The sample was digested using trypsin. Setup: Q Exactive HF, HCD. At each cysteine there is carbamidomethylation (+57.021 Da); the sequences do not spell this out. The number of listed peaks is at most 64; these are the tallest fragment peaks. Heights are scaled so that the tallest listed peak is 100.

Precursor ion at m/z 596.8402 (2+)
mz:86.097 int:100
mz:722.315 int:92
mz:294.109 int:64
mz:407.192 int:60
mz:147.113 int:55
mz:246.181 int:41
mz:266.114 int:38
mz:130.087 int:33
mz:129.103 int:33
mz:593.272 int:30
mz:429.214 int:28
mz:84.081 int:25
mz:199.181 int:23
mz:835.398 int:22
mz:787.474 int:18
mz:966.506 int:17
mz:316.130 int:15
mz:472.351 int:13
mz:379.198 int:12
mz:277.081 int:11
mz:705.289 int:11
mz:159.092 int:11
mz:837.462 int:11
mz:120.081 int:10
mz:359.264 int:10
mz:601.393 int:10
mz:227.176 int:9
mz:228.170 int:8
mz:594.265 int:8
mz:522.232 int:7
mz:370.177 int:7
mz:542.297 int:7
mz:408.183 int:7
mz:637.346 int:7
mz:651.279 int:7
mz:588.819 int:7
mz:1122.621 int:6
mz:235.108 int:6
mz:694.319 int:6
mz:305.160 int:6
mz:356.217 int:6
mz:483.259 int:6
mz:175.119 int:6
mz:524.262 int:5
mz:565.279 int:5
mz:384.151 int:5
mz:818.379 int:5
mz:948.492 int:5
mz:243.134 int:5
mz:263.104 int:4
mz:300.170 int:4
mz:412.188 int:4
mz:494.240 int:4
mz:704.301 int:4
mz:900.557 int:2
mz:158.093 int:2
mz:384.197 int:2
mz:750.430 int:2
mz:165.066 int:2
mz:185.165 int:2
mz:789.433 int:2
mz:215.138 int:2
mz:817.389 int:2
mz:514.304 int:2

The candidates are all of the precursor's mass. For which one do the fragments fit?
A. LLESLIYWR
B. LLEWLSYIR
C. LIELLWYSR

A. Matching the b and y ions to the spectrum gives 8 for A, 6 for B and 5 for C.

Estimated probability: 0.99
Fragment ions: 86.097 -> Imm-L/I, 199.181 -> a2, 966.506 -> y7, 159.092 -> Imm-W, 837.462 -> y6, 227.176 -> b2, 637.346 -> y4, 356.217 -> b3, 175.119 -> y1, 524.262 -> y3, 948.492 -> y7-18, 158.093 -> y1-17, 750.430 -> y5